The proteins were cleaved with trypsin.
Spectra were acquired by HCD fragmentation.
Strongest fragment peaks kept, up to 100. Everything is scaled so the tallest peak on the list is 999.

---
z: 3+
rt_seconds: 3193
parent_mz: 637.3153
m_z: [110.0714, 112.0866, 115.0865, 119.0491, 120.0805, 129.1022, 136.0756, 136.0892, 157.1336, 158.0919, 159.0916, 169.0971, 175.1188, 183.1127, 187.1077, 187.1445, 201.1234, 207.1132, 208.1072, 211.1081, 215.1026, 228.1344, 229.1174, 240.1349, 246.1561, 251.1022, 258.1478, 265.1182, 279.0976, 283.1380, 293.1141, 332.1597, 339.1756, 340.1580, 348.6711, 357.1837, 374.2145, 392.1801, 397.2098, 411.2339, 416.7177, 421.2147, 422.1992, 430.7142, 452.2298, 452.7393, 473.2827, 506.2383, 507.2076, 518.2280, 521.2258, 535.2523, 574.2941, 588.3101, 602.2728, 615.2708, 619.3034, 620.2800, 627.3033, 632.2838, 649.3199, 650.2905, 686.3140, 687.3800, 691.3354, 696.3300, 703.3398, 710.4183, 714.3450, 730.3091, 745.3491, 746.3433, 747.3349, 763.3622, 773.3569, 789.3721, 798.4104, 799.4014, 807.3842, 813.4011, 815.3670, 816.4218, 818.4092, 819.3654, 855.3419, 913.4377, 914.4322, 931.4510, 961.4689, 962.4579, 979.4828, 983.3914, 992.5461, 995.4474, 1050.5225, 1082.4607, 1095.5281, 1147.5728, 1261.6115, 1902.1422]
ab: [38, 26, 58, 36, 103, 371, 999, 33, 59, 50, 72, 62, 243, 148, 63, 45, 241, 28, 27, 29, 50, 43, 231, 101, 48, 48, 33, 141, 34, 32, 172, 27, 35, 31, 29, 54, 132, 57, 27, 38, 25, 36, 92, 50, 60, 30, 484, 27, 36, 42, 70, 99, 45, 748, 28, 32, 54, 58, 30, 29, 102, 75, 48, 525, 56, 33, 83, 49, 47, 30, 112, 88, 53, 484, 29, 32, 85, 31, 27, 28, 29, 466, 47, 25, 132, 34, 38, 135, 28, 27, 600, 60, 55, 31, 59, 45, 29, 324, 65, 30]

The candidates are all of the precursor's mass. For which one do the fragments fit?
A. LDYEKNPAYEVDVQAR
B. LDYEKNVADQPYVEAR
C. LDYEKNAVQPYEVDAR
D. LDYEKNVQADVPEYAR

A
Looking at matched b and y ions, we get 19 for A, 10 for B, 10 for C and 10 for D.

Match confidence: almost certain
What each peak is:
m/z 175.1188: y1
m/z 246.1561: y2
m/z 374.2145: y3
m/z 473.2827: y4
m/z 588.3101: y5
m/z 687.3800: y6
m/z 816.4218: y7
m/z 979.4828: y8
m/z 1050.5225: y9
m/z 1147.5728: y10
m/z 574.2941: y10²⁺
m/z 1261.6115: y11
m/z 229.1174: b2
m/z 392.1801: b3
m/z 521.2258: b4
m/z 649.3199: b5
m/z 763.3622: b6
m/z 430.7142: b7²⁺
m/z 931.4510: b8
m/z 158.0919: y1-NH3
m/z 798.4104: y7-H2O
m/z 799.4014: y7-NH3
m/z 961.4689: y8-H2O
m/z 962.4579: y8-NH3
m/z 211.1081: b2-H2O
m/z 745.3491: b6-H2O
m/z 422.1992: b7-NH3²⁺
m/z 913.4377: b8-H2O
m/z 914.4322: b8-NH3
m/z 201.1234: a2
m/z 169.0971: internal-PA
m/z 187.1077: internal-VD-CO
m/z 215.1026: internal-VD
m/z 228.1344: internal-VQ
m/z 251.1022: internal-DY-CO
m/z 265.1182: internal-YE-CO
m/z 279.0976: internal-DY
m/z 283.1380: internal-NPA
m/z 293.1141: internal-YE
m/z 332.1597: internal-PAY
m/z 411.2339: internal-KNPA
m/z 507.2076: internal-YEVD
m/z 535.2523: internal-YEKN
m/z 112.0866: imm. R-NH3
m/z 136.0756: imm. Y